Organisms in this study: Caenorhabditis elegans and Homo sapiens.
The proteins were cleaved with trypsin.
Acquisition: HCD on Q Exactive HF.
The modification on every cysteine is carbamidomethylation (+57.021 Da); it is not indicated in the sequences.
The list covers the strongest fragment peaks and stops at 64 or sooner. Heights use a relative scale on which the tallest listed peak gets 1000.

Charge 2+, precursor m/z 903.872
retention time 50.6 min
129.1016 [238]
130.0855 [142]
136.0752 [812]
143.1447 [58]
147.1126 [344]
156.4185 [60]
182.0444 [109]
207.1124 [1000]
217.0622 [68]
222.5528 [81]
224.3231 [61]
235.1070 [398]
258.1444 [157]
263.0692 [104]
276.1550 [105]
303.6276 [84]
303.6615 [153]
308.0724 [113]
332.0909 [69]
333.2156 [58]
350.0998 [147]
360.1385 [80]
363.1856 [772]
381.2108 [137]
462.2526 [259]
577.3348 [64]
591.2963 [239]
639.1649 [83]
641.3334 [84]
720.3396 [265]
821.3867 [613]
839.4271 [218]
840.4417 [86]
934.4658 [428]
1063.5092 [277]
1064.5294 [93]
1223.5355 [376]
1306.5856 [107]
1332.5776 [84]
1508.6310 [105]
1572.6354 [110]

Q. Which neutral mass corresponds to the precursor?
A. A neutral mass of 1805.729 Da follows from (m/z − 1.00728) × 2.

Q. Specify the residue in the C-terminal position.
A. Lysine (K)

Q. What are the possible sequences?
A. AYSDM[Oxidation]CELTEEVSEK 99%

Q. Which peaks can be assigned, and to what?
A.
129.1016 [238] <y1-H2O>
130.0855 [142] <y1-NH3>
136.0752 [812] <Y immonium>
143.1447 [58] <unassigned>
147.1126 [344] <y1>
156.4185 [60] <unassigned>
182.0444 [109] <unassigned>
207.1124 [1000] <a2>
217.0622 [68] <unassigned>
222.5528 [81] <unassigned>
224.3231 [61] <unassigned>
235.1070 [398] <b2>
258.1444 [157] <y2-H2O>
263.0692 [104] <DM[Oxidation] internal>
276.1550 [105] <y2>
303.6276 [84] <unassigned>
303.6615 [153] <unassigned>
308.0724 [113] <M[Oxidation]C internal>
332.0909 [69] <SDM[Oxidation]-H2O internal>
333.2156 [58] <unassigned>
350.0998 [147] <SDM[Oxidation] internal>
360.1385 [80] <TEE internal>
363.1856 [772] <y3>
381.2108 [137] <unassigned>
462.2526 [259] <y4>
577.3348 [64] <unassigned>
591.2963 [239] <y5>
639.1649 [83] <unassigned>
641.3334 [84] <unassigned>
720.3396 [265] <y6>
821.3867 [613] <y7>
839.4271 [218] <unassigned>
840.4417 [86] <unassigned>
934.4658 [428] <y8>
1063.5092 [277] <y9>
1064.5294 [93] <unassigned>
1223.5355 [376] <y10>
1306.5856 [107] <y11-CH4SO>
1332.5776 [84] <unassigned>
1508.6310 [105] <y13-CH4SO>
1572.6354 [110] <y13>